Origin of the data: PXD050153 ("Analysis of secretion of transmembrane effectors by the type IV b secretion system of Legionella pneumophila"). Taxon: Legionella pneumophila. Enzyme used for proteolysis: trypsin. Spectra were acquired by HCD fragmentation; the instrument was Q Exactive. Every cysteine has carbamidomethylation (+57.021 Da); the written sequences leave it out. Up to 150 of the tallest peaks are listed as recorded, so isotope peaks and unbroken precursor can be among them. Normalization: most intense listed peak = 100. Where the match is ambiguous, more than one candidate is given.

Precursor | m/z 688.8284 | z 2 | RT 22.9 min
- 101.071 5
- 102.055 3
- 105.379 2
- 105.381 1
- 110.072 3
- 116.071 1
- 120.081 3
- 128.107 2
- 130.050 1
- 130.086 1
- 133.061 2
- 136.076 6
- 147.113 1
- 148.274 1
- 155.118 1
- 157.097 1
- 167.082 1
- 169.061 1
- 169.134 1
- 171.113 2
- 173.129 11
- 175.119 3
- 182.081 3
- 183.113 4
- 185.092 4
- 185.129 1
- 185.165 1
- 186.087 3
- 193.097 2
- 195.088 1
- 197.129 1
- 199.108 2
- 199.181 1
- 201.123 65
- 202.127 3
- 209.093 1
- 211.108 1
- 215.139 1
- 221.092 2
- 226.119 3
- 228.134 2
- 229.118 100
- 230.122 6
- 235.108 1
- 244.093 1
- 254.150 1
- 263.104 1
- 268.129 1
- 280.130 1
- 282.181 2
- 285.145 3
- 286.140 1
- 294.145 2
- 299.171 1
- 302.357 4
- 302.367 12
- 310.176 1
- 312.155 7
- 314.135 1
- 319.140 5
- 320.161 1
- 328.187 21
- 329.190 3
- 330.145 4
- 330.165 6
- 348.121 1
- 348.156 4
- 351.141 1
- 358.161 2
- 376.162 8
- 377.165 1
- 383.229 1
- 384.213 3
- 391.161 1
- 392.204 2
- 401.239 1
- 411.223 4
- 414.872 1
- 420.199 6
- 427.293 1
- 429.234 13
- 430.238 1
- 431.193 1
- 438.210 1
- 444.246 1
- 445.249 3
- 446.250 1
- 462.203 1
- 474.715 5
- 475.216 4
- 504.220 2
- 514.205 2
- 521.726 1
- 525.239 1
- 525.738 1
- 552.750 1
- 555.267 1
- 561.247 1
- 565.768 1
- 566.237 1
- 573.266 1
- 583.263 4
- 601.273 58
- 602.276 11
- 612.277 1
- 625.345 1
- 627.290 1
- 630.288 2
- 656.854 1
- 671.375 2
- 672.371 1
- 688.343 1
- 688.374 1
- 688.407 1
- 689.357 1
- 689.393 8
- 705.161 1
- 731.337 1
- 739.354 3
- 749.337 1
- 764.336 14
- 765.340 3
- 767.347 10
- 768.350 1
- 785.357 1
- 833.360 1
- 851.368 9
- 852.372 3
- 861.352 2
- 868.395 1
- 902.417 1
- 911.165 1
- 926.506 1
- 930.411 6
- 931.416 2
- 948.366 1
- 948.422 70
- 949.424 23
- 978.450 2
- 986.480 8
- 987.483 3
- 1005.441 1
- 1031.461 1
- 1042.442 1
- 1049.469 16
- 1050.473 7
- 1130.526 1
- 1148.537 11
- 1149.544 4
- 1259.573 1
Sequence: VEVTPSYPQGHY
Chance of being right: 99%
PTMs: none
Chemical formula: C63H89N15O20
Calculated monoisotopic mass: 1375.6408 Da
Precursor error: +1.0 ppm
Explained intensity: 78%
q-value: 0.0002
Specificity: one end was not made by the enzyme
Residues the ladder does not order: V1-E2
Peak annotations: 101.071: imm(Q), 102.055: imm(E), 110.072: imm(H), 136.076: imm(Y), 157.097: internal PS-CO, 167.082: internal PS-H2O, 171.113: internal TP-CO, 182.081: y1, 185.092: internal PS, 186.087: internal QG, 195.088: internal GH, 199.108: internal TP, 201.123: a2, 202.127: a2 isotope, 211.108: b2-H2O, 226.119: internal PQ, 229.118: b2, 230.122: b2 isotope, 268.129: internal TPS-H2O, 286.140: internal TPS, 310.176: b3-H2O, 312.155: internal EVT-H2O, 319.140: y2, 328.187: b3, 329.190: b3 isotope, 330.145: internal PSY-H2O, 330.165: internal EVT, 348.156: internal PSY, 376.162: y3, 377.165: y3 isotope, 401.239: a4, 411.223: b4-H2O, 420.199: internal PQGH, 429.234: b4, 430.238: b4 isotope, 474.715: y8++, 475.216: y8++ isotope, 504.220: y4, 525.239: y9++, 525.738: y9++ isotope, 565.768: y10-H2O++, 573.266: internal PSYPQ, 601.273: y5, 602.276: y5 isotope, 630.288: y11-H2O++, 764.336: y6, 765.340: y6 isotope, 833.360: y7-H2O, 851.368: y7, 852.372: y7 isotope, 930.411: y8-H2O, 931.416: y8-H2O isotope, 948.422: y8, 949.424: y8 isotope, 1031.461: y9-H2O, 1049.469: y9, 1050.473: y9 isotope, 1130.526: y10-H2O, 1148.537: y10, 1149.544: y10 isotope, 1259.573: y11-H2O